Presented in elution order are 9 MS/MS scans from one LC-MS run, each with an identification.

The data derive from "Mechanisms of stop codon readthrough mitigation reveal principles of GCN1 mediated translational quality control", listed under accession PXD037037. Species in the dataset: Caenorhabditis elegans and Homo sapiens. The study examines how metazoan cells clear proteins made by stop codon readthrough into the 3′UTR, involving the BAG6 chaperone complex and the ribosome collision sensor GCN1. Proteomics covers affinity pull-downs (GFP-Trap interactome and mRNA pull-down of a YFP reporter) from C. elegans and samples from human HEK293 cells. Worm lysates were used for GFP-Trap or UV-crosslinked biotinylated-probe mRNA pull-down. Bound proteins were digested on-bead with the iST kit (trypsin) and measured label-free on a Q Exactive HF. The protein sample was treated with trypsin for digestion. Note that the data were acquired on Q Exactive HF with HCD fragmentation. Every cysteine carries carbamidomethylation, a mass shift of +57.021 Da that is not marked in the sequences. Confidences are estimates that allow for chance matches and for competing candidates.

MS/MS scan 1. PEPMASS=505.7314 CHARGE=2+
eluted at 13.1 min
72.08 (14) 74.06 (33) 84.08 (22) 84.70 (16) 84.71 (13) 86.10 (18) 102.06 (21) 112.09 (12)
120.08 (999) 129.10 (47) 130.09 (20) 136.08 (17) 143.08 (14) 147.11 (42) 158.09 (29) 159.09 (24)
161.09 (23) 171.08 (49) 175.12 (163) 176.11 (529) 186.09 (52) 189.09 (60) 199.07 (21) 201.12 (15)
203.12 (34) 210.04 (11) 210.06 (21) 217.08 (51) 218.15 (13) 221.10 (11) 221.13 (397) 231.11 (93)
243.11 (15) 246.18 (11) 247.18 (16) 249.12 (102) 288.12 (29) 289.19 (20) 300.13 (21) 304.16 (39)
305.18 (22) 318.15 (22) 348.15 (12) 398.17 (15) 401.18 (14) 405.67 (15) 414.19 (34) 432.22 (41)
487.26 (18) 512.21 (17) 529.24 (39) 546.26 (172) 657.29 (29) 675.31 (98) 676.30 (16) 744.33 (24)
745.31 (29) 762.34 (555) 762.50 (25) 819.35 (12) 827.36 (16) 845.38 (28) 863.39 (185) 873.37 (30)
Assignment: FTSENQER - 0.99
Assignments:
  175.12 y1
  304.16 y2
  432.22 y3
  546.26 y4
  675.31 y5
  762.34 y6
  863.39 y7
  249.12 b2
  158.09 y1-NH3
  529.24 y4-NH3
  657.29 y5-H2O
  744.33 y6-H2O
  745.31 y6-NH3
  845.38 y7-H2O
  231.11 b2-H2O
  318.15 b3-H2O
  221.13 a2
  161.09 int(TS-CO)
  171.08 int(TS-H2O)
  189.09 int(TS)
  199.07 int(SE-H2O)
  217.08 int(SE)
  243.11 int(NQ)
  74.06 T immonium
  102.06 E immonium
  112.09 R-NH3 immonium
  120.08 F immonium

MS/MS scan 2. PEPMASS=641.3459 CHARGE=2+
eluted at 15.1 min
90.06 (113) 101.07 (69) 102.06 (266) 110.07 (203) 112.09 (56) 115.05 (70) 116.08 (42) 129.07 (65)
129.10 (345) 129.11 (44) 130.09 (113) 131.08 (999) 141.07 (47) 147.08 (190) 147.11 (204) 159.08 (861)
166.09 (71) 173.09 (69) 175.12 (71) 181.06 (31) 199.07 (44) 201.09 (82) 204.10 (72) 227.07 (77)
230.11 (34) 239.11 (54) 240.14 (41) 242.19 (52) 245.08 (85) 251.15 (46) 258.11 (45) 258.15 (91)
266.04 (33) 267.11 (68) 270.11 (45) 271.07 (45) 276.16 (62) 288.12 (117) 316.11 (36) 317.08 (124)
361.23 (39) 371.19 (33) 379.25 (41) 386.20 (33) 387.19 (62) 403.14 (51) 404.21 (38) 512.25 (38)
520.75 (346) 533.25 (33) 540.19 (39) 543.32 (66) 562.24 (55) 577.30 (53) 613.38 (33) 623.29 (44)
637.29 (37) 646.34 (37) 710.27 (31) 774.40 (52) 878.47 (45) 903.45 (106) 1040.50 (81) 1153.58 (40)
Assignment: KLHEQLEQEK - 0.99
Assignments:
  147.11 y1
  276.16 y2
  404.21 y3
  533.25 y4
  646.34 y5
  774.40 y6
  903.45 y7
  1040.50 y8
  520.75 y8^2
  1153.58 y9
  577.30 y9^2
  242.19 b2
  379.25 b3
  878.47 b7
  129.10 y1-H2O
  130.09 y1-NH3
  258.15 y2-H2O
  386.20 y3-H2O
  387.19 y3-NH3
  512.25 y8-NH3^2
  361.23 b3-H2O
  371.19 int(EQL)
  101.07 Q immonium
  102.06 E immonium
  110.07 H immonium

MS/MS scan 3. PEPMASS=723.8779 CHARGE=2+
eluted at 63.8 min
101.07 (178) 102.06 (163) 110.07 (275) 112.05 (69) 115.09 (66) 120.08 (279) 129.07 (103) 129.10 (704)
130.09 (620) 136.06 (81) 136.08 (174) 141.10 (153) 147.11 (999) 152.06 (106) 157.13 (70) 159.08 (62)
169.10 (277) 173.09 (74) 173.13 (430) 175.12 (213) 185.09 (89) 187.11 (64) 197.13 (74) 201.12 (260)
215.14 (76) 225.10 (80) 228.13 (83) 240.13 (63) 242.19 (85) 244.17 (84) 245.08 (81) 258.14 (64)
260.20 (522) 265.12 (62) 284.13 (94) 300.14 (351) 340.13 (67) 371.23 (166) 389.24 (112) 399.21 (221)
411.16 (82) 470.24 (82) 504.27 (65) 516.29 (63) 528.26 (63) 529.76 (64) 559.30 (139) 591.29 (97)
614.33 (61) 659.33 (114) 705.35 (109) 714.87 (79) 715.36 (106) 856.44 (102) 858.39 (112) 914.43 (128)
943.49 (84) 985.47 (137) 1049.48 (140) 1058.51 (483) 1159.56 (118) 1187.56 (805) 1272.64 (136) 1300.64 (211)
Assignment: SLEQRELSDELK - 0.99
Assignments:
  147.11 y1
  260.20 y2
  389.24 y3
  504.27 y4
  591.29 y5
  559.30 y9^2
  201.12 b2
  614.33 b5
  856.44 b7
  943.49 b8
  1058.51 b9
  529.76 b9^2
  1187.56 b10
  1300.64 b11
  129.10 y1-H2O
  130.09 y1-NH3
  242.19 y2-H2O
  371.23 y3-H2O
  173.13 a2
  1159.56 a10
  1272.64 a11
  714.87 p-H2O^2
  715.36 p-NH3^2
  245.08 int(DE)
  101.07 Q immonium
  102.06 E immonium

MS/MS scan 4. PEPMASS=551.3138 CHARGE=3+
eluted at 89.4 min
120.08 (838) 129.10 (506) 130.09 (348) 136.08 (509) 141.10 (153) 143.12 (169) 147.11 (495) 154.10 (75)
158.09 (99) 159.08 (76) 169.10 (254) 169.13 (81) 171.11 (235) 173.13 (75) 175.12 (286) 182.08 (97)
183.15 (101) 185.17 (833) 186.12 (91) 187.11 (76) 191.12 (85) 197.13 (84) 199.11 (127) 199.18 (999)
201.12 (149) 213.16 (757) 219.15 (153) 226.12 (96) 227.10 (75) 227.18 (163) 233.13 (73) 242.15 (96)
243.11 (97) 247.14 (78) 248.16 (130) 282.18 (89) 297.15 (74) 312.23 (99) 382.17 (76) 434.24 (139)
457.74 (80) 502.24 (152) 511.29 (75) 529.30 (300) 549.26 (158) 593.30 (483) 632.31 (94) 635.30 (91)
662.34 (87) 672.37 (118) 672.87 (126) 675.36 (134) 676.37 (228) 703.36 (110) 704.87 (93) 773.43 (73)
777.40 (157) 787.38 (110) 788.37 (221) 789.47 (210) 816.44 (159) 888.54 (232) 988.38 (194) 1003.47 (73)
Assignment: LIQNVGLHAIPTM[+15.9949]TK - 0.90
Assignments:
  147.11 y1
  248.16 y2
  593.30 y5
  297.15 y5^2
  457.74 y8^2
  227.18 b2
  129.10 y1-H2O
  130.09 y1-NH3
  529.30 y5-CH4SO
  704.87 y13-NH3^2
  199.18 a2
  282.18 int(AIP)

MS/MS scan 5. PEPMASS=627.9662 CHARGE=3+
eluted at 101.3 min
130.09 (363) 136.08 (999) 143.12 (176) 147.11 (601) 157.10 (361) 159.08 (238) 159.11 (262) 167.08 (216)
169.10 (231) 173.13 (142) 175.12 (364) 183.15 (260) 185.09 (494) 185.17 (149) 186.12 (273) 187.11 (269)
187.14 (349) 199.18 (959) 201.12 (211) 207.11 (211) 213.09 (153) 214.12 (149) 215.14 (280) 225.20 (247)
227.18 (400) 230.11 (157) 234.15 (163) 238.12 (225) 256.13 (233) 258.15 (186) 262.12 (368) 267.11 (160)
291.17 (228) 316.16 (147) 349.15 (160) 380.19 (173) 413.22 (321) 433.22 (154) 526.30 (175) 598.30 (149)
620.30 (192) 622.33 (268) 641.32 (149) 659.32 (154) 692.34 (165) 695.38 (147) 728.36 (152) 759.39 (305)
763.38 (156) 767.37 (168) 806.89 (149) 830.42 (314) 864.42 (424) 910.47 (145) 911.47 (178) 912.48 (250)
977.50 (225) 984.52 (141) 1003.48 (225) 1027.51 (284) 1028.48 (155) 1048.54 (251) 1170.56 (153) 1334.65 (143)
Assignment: GDPSAASTFAFAHAM[+15.9949]IGSK - 0.99
Assignments:
  147.11 y1
  234.15 y2
  291.17 y3
  622.33 y6
  759.39 y7
  380.19 y7^2
  830.42 y8
  977.50 y9
  1048.54 y10
  598.30 y11^2
  692.34 y13^2
  763.38 y15^2
  806.89 y16^2
  130.09 y1-NH3
  695.38 y7-CH4SO
  984.52 y10-CH4SO
  230.11 int(SAA)
  238.12 int(PSA-H2O)
  256.13 int(PSA)
  258.15 int(IGS)

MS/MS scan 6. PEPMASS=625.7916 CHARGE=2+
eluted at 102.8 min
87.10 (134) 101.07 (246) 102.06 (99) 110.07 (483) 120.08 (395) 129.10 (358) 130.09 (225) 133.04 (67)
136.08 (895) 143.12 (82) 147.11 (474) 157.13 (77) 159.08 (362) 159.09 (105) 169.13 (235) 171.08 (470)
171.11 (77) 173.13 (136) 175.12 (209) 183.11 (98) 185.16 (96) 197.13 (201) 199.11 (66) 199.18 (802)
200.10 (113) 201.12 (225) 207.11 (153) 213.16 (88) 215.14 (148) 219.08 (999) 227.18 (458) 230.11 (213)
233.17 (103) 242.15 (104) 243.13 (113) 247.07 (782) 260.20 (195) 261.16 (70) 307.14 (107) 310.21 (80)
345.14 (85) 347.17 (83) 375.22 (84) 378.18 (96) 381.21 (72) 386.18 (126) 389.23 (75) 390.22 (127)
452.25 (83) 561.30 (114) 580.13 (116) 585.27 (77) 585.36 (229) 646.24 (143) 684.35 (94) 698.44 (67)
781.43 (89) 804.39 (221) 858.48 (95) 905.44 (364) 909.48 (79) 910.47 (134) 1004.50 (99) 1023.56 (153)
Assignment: DMVTGGEWDIK - 0.99
Assignments:
  147.11 y1
  260.20 y2
  375.22 y3
  561.30 y4
  804.39 y7
  905.44 y8
  1004.50 y9
  247.07 b2
  129.10 y1-H2O
  130.09 y1-NH3
  219.08 a2
  102.06 E immonium
  159.09 W immonium

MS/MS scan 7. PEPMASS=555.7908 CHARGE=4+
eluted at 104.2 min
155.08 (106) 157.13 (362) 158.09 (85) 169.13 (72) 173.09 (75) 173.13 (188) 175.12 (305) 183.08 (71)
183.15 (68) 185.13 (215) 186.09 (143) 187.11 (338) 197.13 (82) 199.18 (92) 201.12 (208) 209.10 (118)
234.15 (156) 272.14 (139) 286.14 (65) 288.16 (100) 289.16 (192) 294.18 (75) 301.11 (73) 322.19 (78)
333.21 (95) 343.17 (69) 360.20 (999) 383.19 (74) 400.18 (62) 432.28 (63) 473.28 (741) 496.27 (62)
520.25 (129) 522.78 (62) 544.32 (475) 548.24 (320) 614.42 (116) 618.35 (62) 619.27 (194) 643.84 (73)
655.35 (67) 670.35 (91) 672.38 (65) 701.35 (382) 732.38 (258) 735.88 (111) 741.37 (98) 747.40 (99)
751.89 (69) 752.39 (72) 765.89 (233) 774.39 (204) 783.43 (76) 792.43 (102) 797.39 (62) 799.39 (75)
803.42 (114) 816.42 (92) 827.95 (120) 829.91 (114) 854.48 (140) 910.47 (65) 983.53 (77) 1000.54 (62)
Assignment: EADIHALGVRIEDEQALANR - 0.90
Assignments:
  175.12 y1
  289.16 y2
  360.20 y3
  473.28 y4
  544.32 y5
  672.38 y6
  735.88 y13^2
  792.43 y14^2
  827.95 y15^2
  158.09 y1-NH3
  272.14 y2-NH3
  343.17 y3-NH3
  655.35 y6-NH3
  783.43 y14-H2O^2
  183.08 b2-H2O
  548.24 b5-H2O
  522.78 b10-H2O^2
  643.84 b12-H2O^2
  701.35 b13-H2O^2
  765.89 b14-H2O^2
  829.91 b15-H2O^2
  173.09 a2
  157.13 int(AL-CO)
  185.13 int(AL)
  186.09 int(AN)
  209.10 int(HA)
  322.19 int(IHA)

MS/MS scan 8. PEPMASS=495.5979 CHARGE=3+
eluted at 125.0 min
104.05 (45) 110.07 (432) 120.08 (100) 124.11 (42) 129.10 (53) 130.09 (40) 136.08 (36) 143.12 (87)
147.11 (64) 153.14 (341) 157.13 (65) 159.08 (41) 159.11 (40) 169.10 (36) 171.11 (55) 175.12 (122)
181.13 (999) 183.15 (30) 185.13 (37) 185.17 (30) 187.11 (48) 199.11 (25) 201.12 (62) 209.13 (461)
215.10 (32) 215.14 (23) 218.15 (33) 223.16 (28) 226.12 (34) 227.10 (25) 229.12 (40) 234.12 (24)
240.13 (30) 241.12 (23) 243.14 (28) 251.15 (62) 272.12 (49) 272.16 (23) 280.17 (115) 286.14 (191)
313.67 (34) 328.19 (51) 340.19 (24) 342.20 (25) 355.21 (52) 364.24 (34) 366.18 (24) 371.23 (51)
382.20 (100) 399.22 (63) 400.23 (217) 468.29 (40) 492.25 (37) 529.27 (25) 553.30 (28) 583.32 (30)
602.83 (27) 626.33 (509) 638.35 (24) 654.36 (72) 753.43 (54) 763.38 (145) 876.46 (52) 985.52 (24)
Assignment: VSALETMVADLHAK - 0.99
Assignments:
  147.11 y1
  218.15 y2
  355.21 y3
  468.29 y4
  583.32 y5
  654.36 y6
  753.43 y7
  985.52 y9
  187.11 b2
  371.23 b4
  129.10 y1-H2O
  130.09 y1-NH3
  201.12 y2-NH3
  169.10 b2-H2O
  240.13 b3-H2O
  159.11 a2
  104.05 M immonium
  110.07 H immonium

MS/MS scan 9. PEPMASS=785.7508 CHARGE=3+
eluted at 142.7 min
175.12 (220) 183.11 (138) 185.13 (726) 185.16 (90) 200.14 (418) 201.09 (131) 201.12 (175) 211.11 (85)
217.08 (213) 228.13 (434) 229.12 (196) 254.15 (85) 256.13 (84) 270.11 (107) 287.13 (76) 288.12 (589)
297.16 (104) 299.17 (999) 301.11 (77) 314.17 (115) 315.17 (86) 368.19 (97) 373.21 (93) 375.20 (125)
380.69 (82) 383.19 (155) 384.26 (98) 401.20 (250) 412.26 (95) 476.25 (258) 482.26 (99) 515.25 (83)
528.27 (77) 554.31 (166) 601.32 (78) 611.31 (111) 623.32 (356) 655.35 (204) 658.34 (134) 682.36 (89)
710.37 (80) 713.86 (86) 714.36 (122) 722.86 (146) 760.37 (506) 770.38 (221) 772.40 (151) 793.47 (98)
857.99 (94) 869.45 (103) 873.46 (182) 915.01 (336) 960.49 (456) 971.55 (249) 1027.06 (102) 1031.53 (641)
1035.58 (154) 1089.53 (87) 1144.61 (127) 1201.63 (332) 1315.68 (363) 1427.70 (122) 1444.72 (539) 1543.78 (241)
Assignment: AINLSEALVENGLASLHFTAER - 0.99
Assignments:
  175.12 y1
  375.20 y3
  476.25 y4
  623.32 y5
  760.37 y6
  380.69 y6^2
  873.46 y7
  960.49 y8
  1031.53 y9
  1144.61 y10
  1201.63 y11
  601.32 y11^2
  1315.68 y12
  658.34 y12^2
  1444.72 y13
  722.86 y13^2
  1543.78 y14
  772.40 y14^2
  185.13 b2
  299.17 b3
  412.26 b4
  287.13 y2-NH3
  1427.70 y13-NH3
  713.86 y13-H2O^2
  714.36 y13-NH3^2
  482.26 b5-NH3
  384.26 a4
  183.11 int(LS-H2O)
  200.14 int(IN-CO)
  201.09 int(EA)
  201.12 int(LS)
  217.08 int(SE)
  228.13 int(IN)
  270.11 int(SEA-H2O)
  288.12 int(SEA)
  297.16 int(NLS-H2O)
  301.11 int(ENG)
  314.17 int(EAL)
  315.17 int(NLS)
  401.20 int(LSEA)
Likely interfering peptide: EVVEAVTIVETPPM[+15.9949]VIAGVTGYVDTPQGPR (4+), giving b2 229.12, b5 528.27, y5 554.31, y6 655.35, y7 770.38, y8 869.45, y10 1089.53